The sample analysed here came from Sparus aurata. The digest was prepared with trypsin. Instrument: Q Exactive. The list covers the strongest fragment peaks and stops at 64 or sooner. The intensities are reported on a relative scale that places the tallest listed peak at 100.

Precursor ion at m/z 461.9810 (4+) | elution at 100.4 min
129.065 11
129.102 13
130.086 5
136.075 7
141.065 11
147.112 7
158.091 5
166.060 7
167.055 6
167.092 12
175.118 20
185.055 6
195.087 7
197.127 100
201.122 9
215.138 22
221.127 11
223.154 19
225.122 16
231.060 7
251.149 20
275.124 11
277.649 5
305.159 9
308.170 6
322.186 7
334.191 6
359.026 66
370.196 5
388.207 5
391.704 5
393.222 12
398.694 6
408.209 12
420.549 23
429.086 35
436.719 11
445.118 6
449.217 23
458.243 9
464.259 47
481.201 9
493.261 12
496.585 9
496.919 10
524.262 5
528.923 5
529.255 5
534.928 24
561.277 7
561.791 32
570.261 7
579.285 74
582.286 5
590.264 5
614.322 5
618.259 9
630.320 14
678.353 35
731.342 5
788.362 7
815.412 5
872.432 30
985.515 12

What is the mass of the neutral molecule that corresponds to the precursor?
1843.895 Da [(m/z − 1.00728) × 4].

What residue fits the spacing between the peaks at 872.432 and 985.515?
The match is leucine or isoleucine (L/I): gap 113.083, residue mass 113.084.

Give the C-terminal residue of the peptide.
It is arginine (R).

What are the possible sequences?
ELDDIHHIGHVDAAFR [99%]

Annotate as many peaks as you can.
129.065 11 ?
129.102 13 ?
130.086 5 ?
136.075 7 ?
141.065 11 ?
147.112 7 ?
158.091 5 y1-NH3
166.060 7 ?
167.055 6 ?
167.092 12 int(GH-CO)
175.118 20 y1
185.055 6 ?
195.087 7 int(GH)
197.127 100 ?
201.122 9 ?
215.138 22 a2
221.127 11 ?
223.154 19 int(IH-CO)
225.122 16 b2-H2O
231.060 7 int(DD)
251.149 20 int(IH)
275.124 11 int(HH)
277.649 5 ?
305.159 9 y2-NH3
308.170 6 int(HIG)
322.186 7 y2
334.191 6 ?
359.026 66 ?
370.196 5 ?
388.207 5 int(IHH)
391.704 5 ?
393.222 12 y3
398.694 6 ?
408.209 12 y7^2
420.549 23 y11^3
429.086 35 ?
436.719 11 y8^2
445.118 6 ?
449.217 23 ?
458.243 9 y12^3
464.259 47 y4
481.201 9 int(DDIH)
493.261 12 y9^2
496.585 9 y13^3
496.919 10 y13^3 isotope
524.262 5 ?
528.923 5 ?
529.255 5 ?
534.928 24 y14^3
561.277 7 y5-H2O
561.791 32 y10^2
570.261 7 ?
579.285 74 y5
582.286 5 ?
590.264 5 ?
614.322 5 ?
618.259 9 ?
630.320 14 y11^2
678.353 35 y6
731.342 5 ?
788.362 7 ?
815.412 5 y7
872.432 30 y8
985.515 12 y9

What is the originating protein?
Hemopexin (hpxb, A0A671UCQ0), residues 81 to 96.

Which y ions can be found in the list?
y1, y2, y3, y4, y5, y6, y7, y8, y9, y10, y11, y12, y13 and y14.

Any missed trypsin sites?
Missed cleavages: none.